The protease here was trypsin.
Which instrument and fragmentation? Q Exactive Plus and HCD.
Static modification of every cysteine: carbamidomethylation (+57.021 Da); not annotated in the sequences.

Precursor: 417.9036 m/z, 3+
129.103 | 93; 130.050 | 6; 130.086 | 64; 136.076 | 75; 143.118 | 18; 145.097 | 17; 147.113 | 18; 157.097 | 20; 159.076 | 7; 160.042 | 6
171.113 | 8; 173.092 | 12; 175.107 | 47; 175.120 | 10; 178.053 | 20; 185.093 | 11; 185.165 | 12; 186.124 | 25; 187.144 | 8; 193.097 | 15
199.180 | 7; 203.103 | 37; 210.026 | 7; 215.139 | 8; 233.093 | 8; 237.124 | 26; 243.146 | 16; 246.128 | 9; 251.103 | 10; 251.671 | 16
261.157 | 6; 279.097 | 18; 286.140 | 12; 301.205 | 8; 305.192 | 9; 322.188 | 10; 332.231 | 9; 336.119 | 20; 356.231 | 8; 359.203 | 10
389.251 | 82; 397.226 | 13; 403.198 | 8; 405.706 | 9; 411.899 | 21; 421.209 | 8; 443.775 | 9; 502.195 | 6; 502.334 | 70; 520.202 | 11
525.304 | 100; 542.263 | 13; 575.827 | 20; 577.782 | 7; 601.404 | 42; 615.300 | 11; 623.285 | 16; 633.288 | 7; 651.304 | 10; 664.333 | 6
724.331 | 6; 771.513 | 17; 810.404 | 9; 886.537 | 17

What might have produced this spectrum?
TTYDGIVIGGKK
Probability: 0.99

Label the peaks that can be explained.
129.103 → y1-H2O+
130.086 → y1-NH3+
136.076 → imm. Y
143.118 → internal-GI-CO
147.113 → y1+
171.113 → internal-GI
175.107 → a2+
185.093 → b2-H2O+
186.124 → internal-GK
203.103 → b2+
243.146 → internal-GGK
251.103 → internal-YD-CO
251.671 → y5++
279.097 → internal-YD
286.140 → internal-DGI
301.205 → y6++
332.231 → y3+
336.119 → internal-YDG
356.231 → internal-IGGK
389.251 → y4+
411.899 → parent-H2O+++
443.775 → y9++
502.334 → y5+
520.202 → b5-H2O+
525.304 → y10++
575.827 → y11++
601.404 → y6+
633.288 → b6-H2O+
651.304 → b6+
771.513 → y8+
886.537 → y9+

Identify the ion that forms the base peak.
It is y10++ at m/z 525.304: the last 10 residues (YDGIVIGGKK), charge 2+.